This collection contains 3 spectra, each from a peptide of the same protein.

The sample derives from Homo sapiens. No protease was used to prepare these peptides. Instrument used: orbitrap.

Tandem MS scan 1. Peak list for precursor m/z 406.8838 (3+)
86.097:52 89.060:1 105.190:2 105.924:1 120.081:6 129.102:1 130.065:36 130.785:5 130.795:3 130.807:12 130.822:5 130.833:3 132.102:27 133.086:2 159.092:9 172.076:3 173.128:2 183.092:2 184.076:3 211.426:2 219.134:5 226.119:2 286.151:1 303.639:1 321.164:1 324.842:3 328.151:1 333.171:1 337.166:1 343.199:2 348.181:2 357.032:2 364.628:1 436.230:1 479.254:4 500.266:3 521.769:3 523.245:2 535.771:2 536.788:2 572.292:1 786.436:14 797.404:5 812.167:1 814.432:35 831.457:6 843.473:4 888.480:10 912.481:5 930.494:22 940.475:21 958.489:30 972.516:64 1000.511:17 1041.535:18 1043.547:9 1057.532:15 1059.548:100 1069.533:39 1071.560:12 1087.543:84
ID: ERFRPQWSL - very high, 99%
Ions assigned: 86.097 [imm(L/I)]; 120.081 [imm(F)]; 132.102 [y1]; 159.092 [imm(W)]; 219.134 [y2]; 226.119 [internal PQ]; 286.151 [b2]; 536.788 [y8-NH3^2]; 572.292 [b4-NH3]; 786.436 [a6]; 797.404 [b6-NH3]; 814.432 [b6]; 972.516 [a7]; 1000.511 [b7]; 1059.548 [a8]; 1069.533 [b8-H2O]; 1087.543 [b8]

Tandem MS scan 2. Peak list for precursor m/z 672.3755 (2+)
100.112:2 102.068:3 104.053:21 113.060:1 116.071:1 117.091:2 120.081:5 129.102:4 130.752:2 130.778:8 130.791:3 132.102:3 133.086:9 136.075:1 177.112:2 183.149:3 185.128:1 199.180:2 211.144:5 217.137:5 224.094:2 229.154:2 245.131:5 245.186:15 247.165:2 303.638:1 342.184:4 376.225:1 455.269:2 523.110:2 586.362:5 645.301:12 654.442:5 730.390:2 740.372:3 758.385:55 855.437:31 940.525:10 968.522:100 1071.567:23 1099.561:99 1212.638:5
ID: RVMEELPLMLL - very high, 99%
Ions assigned: 104.053 [imm(M)]; 132.102 [y1]; 183.149 [internal LP-CO]; 211.144 [internal LP]; 217.137 [internal LM-CO]; 245.131 [internal LM]; 245.186 [y2]; 342.184 [internal PLM]; 376.225 [y3]; 455.269 [internal LPLM]; 586.362 [y5]; 645.301 [b5]; 730.390 [a6]; 740.372 [b6-H2O]; 758.385 [b6]; 855.437 [b7]; 940.525 [a8]; 968.522 [b8]; 1071.567 [a9]; 1099.561 [b9]; 1212.638 [b10]

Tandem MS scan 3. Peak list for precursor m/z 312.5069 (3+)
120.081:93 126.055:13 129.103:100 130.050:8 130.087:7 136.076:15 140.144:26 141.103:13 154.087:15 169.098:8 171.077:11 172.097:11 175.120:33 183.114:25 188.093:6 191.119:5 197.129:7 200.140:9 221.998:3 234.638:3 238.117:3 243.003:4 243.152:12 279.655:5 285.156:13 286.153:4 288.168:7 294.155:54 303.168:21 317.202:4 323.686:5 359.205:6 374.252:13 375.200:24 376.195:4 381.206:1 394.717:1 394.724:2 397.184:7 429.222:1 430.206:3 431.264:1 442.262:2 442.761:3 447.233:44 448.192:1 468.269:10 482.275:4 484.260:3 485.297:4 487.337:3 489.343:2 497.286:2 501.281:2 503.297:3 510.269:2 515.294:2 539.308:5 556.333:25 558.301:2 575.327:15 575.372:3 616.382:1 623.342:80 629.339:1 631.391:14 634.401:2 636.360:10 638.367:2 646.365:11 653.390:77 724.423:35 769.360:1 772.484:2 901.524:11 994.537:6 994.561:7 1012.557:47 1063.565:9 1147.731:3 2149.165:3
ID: FAAAKASNR - very high, 99%
Ions assigned: 120.081 [imm(F)]; 175.120 [y1]; 191.119 [a2]; 279.655 [y5-NH3^2]; 288.168 [y5^2]; 323.686 [y6^2]; 359.205 [y7^2]; 376.195 [y3]; 381.206 [b8^2]; 394.724 [y8^2]; 429.222 [y4-H2O]; 430.206 [y4-NH3]; 447.233 [y4]; 558.301 [y5-NH3]; 575.327 [y5]; 629.339 [b7-H2O]; 646.365 [y6]

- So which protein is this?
  E3 ubiquitin-protein ligase RNF213 (RNF213, Q63HN8).